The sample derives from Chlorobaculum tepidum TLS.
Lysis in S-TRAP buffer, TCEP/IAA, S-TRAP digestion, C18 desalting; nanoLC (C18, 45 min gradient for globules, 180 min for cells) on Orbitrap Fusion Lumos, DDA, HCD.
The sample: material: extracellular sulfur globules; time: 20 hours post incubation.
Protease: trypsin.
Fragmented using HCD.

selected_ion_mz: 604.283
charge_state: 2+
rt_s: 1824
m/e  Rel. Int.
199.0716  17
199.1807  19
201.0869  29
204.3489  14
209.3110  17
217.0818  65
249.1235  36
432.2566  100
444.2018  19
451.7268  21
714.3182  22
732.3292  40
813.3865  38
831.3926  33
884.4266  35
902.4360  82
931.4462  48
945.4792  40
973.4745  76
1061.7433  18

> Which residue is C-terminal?
Serine, S.

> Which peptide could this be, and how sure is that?
1. EFPRSDVAAES - high, 99%

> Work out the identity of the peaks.
m/z 902.4360: b8
m/z 973.4745: b9
m/z 217.0818: y2-H2O
m/z 931.4462: y9
m/z 945.4792: a9
m/z 732.3292: b6
m/z 813.3865: b7-H2O
m/z 249.1235: a2
m/z 884.4266: b8-H2O
m/z 831.3926: b7
m/z 201.0869: int. AE
m/z 714.3182: b6-H2O
m/z 451.7268: b8++

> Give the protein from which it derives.
Cyclopropane-fatty-acyl-phospholipid synthase (cfa1, Q4W549), residues 402 to 412.

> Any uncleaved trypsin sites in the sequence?
Yes: after R4 (1 in all).

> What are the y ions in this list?
y9.

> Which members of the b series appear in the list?
b6, b7, b8 and b9.